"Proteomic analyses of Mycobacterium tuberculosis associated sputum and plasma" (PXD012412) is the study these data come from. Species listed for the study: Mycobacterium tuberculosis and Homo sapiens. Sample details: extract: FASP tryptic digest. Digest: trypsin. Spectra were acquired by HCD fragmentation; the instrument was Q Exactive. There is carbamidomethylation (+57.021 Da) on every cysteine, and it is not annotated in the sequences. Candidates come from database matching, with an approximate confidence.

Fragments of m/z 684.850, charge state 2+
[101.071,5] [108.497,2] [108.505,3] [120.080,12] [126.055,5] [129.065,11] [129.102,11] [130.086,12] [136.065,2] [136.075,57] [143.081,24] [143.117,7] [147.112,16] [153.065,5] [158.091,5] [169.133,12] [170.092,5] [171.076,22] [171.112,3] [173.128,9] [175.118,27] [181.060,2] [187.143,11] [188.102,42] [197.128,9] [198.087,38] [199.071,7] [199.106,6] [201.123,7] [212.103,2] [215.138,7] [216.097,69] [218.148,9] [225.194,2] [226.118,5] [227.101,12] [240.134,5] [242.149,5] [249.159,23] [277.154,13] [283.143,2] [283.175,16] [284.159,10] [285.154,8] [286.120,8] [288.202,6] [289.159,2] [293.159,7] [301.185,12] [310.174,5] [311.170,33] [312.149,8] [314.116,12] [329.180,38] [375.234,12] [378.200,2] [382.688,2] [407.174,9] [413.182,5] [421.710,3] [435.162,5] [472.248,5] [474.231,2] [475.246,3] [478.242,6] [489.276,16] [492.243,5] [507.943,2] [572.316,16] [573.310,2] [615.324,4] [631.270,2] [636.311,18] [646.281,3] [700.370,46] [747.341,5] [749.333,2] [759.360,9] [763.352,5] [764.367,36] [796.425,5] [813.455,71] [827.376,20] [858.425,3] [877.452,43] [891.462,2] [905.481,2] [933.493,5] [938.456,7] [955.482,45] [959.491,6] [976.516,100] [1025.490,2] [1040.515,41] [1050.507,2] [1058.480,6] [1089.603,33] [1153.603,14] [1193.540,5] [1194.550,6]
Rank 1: NTLYLQM[Oxidation]NSLR
Probability: 0.99
Calculated mass: 1367.6867 Da
Bond coverage: 9 of 10
Observed mass: 1367.685 Da
Stretches of unproven order: N1-T2
Peaks accounted for: 101.071: Q immonium | 136.075: Y immonium | 158.091: y1-NH3+ | 173.128: SL-CO internal | 175.118: y1+ | 187.143: TL-CO internal | 188.102: a2+ | 197.128: TL-H2O internal | 198.087: b2-H2O+ | 199.071: b2-NH3+ | 201.123: SL internal | 215.138: TL internal | 216.097: b2+ | 242.149: LQ internal | 249.159: LY-CO internal | 277.154: LY internal | 288.202: y2+ | 301.185: a3+ | 311.170: b3-H2O+ | 329.180: b3+ | 375.234: y3+ | 378.200: TLY internal | 382.688: y6++ | 472.248: y4-NH3+ | 474.231: b4-H2O+ | 489.276: y4+ | 492.243: b4+ | 572.316: y5-CH4SO+ | 636.311: y5+ | 700.370: y6-CH4SO+ | 747.341: y6-NH3+ | 764.367: y6+ | 813.455: y7-CH4SO+ | 877.452: y7+ | 976.516: y8-CH4SO+ | 1040.515: y8+ | 1089.603: y9-CH4SO+ | 1153.603: y9+